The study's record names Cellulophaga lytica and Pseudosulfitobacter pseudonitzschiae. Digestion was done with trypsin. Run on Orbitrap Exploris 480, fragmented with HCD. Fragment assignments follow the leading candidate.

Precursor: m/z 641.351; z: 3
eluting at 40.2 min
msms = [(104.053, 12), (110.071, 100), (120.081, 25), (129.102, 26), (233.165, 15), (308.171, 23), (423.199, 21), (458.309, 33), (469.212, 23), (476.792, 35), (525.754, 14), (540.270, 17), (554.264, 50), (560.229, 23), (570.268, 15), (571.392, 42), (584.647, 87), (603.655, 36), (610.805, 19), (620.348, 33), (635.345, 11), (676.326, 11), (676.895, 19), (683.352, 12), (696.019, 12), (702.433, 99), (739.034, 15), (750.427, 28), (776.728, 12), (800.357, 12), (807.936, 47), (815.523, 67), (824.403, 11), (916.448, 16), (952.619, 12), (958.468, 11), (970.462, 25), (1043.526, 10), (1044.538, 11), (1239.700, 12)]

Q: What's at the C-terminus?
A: Arginine, symbol R.

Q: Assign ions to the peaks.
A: 458.31 is y4; 571.39 is y5; 702.43 is y6; 815.52 is y7; 476.79 is y8++; 1239.70 is y11; 620.35 is y11++; 676.90 is y12++; 750.43 is y13++; 807.94 is y14++; 584.65 is y15+++; 603.66 is y16+++; 308.17 is b3; 423.20 is b4; 570.27 is b5; 683.35 is b6; 970.46 is b9; 554.26 is b10++; 610.81 is b11++; 676.33 is b12++; 635.35 is p-H2O+++; 104.05 is immonium M; 110.07 is immonium H; 120.08 is immonium F

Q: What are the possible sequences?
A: LGHDFIGTEHLMLGLLR
Probability correct: 0.99